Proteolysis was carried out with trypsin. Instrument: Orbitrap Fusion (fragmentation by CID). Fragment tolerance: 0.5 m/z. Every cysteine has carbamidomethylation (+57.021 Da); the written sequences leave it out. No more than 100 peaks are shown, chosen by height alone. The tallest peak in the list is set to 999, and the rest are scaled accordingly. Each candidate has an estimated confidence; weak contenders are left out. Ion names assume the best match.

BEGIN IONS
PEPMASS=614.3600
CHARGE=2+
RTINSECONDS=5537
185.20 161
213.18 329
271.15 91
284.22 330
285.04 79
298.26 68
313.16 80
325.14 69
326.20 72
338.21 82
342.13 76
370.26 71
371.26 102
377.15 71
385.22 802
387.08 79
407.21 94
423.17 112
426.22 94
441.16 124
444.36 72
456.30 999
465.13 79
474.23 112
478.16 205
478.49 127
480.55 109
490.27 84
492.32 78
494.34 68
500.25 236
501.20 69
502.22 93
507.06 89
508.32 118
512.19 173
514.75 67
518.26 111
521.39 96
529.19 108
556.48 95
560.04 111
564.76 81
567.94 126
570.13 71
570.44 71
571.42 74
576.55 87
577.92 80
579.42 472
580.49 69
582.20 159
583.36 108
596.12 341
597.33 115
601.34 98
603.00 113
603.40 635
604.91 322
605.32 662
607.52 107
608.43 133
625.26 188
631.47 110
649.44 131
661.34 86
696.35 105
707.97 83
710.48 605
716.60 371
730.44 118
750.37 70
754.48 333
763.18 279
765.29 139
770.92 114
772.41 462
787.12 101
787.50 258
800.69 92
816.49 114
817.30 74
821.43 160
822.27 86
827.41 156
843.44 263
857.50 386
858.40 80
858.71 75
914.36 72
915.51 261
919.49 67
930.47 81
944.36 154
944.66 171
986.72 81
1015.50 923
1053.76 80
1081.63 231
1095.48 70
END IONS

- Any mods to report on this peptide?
  None to report.

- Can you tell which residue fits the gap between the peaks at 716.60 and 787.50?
  Delta = 70.90; match: alanine (A) (residue mass 71.04).

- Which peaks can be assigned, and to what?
  y2-NH3+ 271.15
b4+ 313.16
a5+ 342.13
b5+ 370.26
y3+ 385.22
b6-H2O+ 423.17
b6+ 441.16
y4+ 456.30
b7-H2O+ 494.34
b7+ 512.19
y5+ 603.40
precursor-H2O++ 605.32
b8+ 625.26
y6+ 716.60
b9-H2O+ 754.48
b9+ 772.41
y7+ 787.50
b10+ 843.44
y9+ 915.51

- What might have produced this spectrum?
  LGAAGAALFAPLR
Estimated probability: 99%